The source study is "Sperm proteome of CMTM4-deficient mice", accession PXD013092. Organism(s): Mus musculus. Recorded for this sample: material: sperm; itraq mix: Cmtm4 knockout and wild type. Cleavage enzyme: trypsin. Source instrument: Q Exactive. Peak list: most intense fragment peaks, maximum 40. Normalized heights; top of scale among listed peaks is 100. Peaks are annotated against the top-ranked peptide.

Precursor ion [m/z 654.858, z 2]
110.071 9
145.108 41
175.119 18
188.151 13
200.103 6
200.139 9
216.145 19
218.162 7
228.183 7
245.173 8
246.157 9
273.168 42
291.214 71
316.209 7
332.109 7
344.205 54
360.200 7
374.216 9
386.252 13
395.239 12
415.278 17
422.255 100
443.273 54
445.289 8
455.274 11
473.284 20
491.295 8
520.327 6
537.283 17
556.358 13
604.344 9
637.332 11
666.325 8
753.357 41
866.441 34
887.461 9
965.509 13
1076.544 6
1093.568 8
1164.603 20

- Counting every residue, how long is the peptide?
  It contains 9 residues.

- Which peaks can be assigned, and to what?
  145.108: intact tag, 188.151: a_1, 216.145: b_1, 291.214: y_1, 316.209: a_2, 332.109: int SED, 344.205: b_2, 415.278: a_3, 422.255: y_2, 443.273: b_3, 537.283: y_3, 556.358: b_4, 666.325: y_4, 753.357: y_5, 866.441: y_6, 887.461: b_7, 965.509: y_7, 1076.544: y_8-NH3, 1093.568: y_8

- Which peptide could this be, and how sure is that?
  (itraq4)-AQVISEDMK(itraq4)
Conf.: confident, 99%

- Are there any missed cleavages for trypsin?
  There are none.

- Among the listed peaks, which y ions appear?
  y1, y2, y3, y4, y5, y6, y7 and y8.